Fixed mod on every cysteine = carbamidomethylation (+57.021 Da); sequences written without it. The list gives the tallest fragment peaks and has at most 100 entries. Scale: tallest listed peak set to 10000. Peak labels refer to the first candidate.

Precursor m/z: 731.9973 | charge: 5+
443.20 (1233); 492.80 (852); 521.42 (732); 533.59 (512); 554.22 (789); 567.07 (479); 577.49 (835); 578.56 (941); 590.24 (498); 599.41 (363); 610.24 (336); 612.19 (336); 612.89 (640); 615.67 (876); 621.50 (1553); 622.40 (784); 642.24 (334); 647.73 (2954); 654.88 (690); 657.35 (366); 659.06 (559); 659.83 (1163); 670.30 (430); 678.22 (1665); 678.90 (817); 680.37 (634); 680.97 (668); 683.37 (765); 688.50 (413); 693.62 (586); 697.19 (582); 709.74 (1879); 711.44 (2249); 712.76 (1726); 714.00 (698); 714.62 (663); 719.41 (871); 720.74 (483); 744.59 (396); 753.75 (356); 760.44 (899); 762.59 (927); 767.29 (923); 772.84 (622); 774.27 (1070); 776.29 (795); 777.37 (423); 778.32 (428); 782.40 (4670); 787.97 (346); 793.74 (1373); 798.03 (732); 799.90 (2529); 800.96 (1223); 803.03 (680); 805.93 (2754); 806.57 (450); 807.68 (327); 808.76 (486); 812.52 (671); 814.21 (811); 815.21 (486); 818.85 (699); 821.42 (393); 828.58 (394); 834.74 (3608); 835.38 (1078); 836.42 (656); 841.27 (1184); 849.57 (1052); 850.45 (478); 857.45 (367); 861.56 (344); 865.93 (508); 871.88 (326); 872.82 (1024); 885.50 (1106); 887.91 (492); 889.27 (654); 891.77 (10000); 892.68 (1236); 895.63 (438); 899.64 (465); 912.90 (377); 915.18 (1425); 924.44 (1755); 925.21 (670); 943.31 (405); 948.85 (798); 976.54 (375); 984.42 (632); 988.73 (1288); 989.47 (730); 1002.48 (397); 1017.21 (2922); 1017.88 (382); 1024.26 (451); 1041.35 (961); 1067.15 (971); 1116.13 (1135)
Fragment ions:
m/z 891.77: y25³⁺
m/z 782.40: y21³⁺
m/z 834.74: y23³⁺
m/z 1017.21: y18²⁺
m/z 988.73: y17²⁺
m/z 841.27: b18²⁺
m/z 1116.13: y20²⁺
m/z 885.50: b9
m/z 849.57: y15²⁺
m/z 872.82: y24³⁺
m/z 1041.35: b11
m/z 767.29: y6
m/z 814.21: b8
m/z 984.42: b10
m/z 815.21: b8 13C
Putative peptide: TPTSAVEQAVGISAIVVGFMVPAGWVLAHLESYKK [fairly high, 90%]
Calculated monoisotopic mass: 3654.9484 Da; Intensity explained: 32%; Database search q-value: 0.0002; Measured neutral mass: 3654.950 Da; Order not fixed by the main ion series: T1-Q8, S13-A14, F19-M20, V21-H29, L30-K35

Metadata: Protease used: trypsin. Fragmented using CID. Fragment tolerance: 0.5 m/z.